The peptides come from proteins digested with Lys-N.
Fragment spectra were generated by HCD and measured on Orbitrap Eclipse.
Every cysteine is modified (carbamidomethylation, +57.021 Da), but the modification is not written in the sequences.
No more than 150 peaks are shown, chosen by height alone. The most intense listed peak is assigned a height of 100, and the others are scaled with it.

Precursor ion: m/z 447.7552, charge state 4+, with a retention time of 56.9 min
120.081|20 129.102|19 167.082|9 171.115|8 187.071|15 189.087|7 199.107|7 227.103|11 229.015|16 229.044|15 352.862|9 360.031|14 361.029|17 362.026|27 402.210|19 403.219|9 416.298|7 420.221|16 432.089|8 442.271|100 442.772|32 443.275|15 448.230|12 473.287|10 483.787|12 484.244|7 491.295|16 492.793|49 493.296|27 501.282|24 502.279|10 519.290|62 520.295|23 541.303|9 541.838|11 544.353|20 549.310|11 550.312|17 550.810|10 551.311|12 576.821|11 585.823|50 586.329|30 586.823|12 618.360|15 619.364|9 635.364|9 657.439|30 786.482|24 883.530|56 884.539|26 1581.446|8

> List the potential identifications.
KGFSVVADTPELQRIK [high, 99%]

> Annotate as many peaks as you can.
442.271,y7++
519.290,b5
883.530,y7
585.823,y10++
492.793,y8++
442.772,y7++ M+1
586.329,y10++ M+1
657.439,y5
493.296,y8++ M+1
884.539,y7 M+1
786.482,y6
501.282,b5-H2O
520.295,b5 M+1
120.081,imm. F
544.353,y4
129.102,y1-H2O
402.210,b4-H2O
550.312,y9++
491.295,a5
420.221,b4
187.071,internal-AD
443.275,y7++ M+2
618.360,b6
483.787,y8-H2O++
551.311,y9++ M+2
227.103,internal-PE
576.821,y10-H2O++
550.810,y9++ M+1
635.364,y11++
619.364,b6 M+1
541.303,y9-H2O++
416.298,y3
199.107,internal-TP

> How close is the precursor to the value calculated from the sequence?
theoretical_mz=447.7558; error=-1.4 ppm.

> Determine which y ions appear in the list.
y3, y4, y5, y6, y7, y8, y9, y10 and y11.

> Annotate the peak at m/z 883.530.
Identity of m/z 883.530: y7 - the last 7 residues (PELQRIK), charge 1+.

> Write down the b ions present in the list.
b4, b5 and b6.